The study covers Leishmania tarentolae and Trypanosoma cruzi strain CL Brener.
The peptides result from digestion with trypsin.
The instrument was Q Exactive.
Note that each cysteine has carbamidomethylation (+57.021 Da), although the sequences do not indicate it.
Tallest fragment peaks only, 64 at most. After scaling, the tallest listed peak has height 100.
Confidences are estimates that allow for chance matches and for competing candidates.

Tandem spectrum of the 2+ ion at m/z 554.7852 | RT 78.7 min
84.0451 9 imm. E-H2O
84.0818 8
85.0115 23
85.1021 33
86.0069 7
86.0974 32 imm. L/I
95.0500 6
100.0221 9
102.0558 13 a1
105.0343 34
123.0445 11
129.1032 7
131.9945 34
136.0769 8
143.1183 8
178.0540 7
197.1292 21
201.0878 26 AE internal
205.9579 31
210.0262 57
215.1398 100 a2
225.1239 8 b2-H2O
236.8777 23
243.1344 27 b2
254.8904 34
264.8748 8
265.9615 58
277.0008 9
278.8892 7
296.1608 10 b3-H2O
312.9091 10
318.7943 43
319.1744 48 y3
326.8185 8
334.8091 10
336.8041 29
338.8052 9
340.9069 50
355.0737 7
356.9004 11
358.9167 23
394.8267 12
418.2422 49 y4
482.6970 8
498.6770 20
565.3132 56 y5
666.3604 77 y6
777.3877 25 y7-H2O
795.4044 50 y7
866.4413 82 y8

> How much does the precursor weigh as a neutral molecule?
1107.556 Da = 2 × (m/z − 1.00728).

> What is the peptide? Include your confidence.
ELAETFVSGR [high]

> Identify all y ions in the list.
y3, y4, y5, y6, y7 and y8.

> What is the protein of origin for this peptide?
Uncharacterized protein (Tc00.1047053511817.260, Q4DYA0, Trypanosoma cruzi), residues 1084 to 1093; it is shared, with other genes numbering 1.